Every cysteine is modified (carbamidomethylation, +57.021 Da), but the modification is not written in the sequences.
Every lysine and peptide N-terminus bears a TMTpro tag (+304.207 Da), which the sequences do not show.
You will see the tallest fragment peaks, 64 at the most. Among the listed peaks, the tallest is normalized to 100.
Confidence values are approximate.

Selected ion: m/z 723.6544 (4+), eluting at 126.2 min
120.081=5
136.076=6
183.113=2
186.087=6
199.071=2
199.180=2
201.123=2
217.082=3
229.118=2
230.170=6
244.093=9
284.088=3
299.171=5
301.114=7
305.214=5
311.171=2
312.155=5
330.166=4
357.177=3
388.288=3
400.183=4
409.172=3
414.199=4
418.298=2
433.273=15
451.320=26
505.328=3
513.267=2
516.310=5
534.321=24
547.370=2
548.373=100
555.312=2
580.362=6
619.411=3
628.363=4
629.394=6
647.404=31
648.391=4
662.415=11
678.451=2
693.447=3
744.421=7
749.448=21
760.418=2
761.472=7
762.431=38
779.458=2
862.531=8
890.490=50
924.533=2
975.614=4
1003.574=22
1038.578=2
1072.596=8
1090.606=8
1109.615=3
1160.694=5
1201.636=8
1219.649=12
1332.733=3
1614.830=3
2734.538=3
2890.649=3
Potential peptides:
1) QTLDQLSEIGQDVGQLLSNPK (near certain, 99%)
Modified residues: only the fixed ones
Chemical formula: C113[13C]14H213N29[15N]4O42
Monoisotopic mass: 2890.5897 Da
Cleavages seen: 16 of 20
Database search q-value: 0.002
Taxon: Mus musculus
Precursor neutral mass: 2890.588 Da
Residues the ladder does not order: G10-V13, G14-Q15
Matched peaks:
m/z 548.373: y2
m/z 890.490: b5
m/z 762.431: b4
m/z 647.404: b3
m/z 451.320: y1
m/z 534.321: b2
m/z 1003.574: b6
m/z 749.448: y4
m/z 433.273: b1
m/z 1219.649: b8
m/z 662.415: y3
m/z 244.093: int DQ
m/z 1072.596: b7-H2O
m/z 1201.636: b8-H2O
m/z 1090.606: b7
m/z 862.531: y5
m/z 744.421: b4-H2O
m/z 301.114: int GQD
m/z 629.394: b3-H2O
m/z 186.087: int GQ
m/z 299.171: int IGQ
m/z 305.214: tag ion
m/z 516.310: b2-H2O
m/z 1160.694: y8
m/z 312.155: int TLD-H2O
m/z 400.183: int GQDV
m/z 414.199: int IGQD
m/z 975.614: y6
m/z 330.166: int TLD
m/z 217.082: int SE
m/z 1614.830: b12-H2O
m/z 1332.733: b9
m/z 619.411: a3
m/z 357.177: int LDQ
m/z 229.118: int LD
m/z 183.113: int LS-H2O
m/z 199.071: int SE-H2O
m/z 201.123: int LS

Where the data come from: The sample material stems from Mus musculus. The proteins were cleaved with trypsin. Instrument = Orbitrap Fusion Lumos.